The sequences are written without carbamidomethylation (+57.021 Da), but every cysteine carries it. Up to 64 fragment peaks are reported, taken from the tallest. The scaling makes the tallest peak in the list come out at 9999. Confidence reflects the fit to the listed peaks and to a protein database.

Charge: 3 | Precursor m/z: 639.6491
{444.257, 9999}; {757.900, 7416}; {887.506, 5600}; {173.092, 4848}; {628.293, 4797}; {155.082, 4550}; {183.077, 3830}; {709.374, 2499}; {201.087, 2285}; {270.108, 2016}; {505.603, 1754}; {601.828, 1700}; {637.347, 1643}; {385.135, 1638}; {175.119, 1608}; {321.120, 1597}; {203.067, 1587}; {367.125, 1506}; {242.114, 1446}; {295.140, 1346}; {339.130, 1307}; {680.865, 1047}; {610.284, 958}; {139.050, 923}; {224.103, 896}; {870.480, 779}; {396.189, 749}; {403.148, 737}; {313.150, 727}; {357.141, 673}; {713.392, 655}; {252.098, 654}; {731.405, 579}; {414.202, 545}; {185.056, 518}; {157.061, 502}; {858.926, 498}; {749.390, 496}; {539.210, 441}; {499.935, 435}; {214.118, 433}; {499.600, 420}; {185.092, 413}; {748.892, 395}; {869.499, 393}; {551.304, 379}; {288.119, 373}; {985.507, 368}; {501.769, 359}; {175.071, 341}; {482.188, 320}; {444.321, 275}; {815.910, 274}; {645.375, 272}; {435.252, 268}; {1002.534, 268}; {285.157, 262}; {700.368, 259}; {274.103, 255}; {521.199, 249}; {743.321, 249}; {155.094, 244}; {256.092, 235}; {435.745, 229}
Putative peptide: EASDPGSATVDPSTATVRR (0.99)
Mods: none
Calculated monoisotopic mass: 1915.9235 Da
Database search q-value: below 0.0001
From protein: Trichohyalin (LtaPh_2210000, A0A640KG94)
Species: Leishmania tarentolae
Neutral mass: 1915.925 Da
Residues the ladder does not order: E1-A2, P12-R18
Ions assigned: 444.257 y8++, 757.900 y15++, 887.506 y8, 173.092 a2, 155.082 PG internal, 183.077 b2-H2O, 709.374 y14++, 201.087 b2, 270.108 b3-H2O, 601.828 y11++, 637.347 y12++, 385.135 b4-H2O, 175.119 y1, 203.067 SD internal, 242.114 PGS internal, 680.865 y13++, 224.103 PGS-H2O internal, 870.480 y8-NH3, 403.148 b4, 313.150 PGSA internal, 357.141 SDPG internal, 414.202 PGSAT internal, 185.056 SD-H2O internal, 858.926 y17++, 749.390 y15-NH3++, 539.210 b6-H2O, 185.092 PS internal, 748.892 y15-H2O++, 869.499 y8-H2O, 551.304 y10++, 288.119 b3, 985.507 y9-NH3, 501.769 y9++, 175.071 SD-CO internal, 482.188 b5-H2O, 435.252 y8-H2O++, 1002.534 y9, 700.368 y14-H2O++, 274.103 ASD internal, 256.092 ASD-H2O internal, 435.745 y8-NH3++

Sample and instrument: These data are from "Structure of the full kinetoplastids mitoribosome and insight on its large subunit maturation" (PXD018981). Species listed for the study: Leishmania tarentolae and Trypanosoma cruzi cruzi. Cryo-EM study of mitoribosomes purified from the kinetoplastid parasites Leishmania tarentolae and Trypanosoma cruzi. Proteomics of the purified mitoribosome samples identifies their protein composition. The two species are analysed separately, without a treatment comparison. The proteins had been digested by trypsin. The measurements used Q Exactive as the mass spectrometer and HCD for fragmentation.